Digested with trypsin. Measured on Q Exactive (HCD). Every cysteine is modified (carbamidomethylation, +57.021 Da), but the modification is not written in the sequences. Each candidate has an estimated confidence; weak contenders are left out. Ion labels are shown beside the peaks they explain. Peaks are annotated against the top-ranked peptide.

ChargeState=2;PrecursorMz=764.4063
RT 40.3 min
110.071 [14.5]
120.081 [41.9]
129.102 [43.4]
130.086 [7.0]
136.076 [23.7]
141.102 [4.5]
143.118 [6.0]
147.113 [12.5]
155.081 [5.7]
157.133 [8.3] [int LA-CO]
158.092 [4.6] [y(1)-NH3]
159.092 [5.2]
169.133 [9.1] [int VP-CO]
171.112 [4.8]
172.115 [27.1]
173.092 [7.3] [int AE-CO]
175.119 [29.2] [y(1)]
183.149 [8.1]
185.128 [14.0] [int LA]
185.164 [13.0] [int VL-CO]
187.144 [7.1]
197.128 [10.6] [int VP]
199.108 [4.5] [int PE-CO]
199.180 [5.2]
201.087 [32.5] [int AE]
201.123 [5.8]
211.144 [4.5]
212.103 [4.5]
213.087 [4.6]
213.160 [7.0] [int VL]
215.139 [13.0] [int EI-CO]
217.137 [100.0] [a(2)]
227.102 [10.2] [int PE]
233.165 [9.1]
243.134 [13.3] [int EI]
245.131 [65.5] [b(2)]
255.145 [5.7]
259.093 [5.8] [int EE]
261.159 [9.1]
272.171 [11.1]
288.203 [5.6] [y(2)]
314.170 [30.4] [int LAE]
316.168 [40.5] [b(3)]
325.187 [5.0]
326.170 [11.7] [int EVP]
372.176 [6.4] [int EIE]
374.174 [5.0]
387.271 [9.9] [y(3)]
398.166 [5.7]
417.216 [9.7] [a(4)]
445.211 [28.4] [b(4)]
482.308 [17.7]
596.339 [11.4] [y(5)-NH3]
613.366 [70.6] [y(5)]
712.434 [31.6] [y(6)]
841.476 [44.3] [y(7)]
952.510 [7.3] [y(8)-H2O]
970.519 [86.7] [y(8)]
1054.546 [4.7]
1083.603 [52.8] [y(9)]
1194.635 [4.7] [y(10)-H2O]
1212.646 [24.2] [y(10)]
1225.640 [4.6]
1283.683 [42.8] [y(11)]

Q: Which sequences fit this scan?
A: {"MLAEIEEVPEVLR": "high"}

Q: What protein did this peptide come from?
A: Glucosamine--fructose-6-phosphate aminotransferase-related protein (COPRO5265_1504, B5Y682, Coprothermobacter proteolyticus), residues 1 to 13.

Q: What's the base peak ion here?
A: m/z: 217.137 | Ion: a(2) | Description: the first 2 residues (ML), charge 1+, minus CO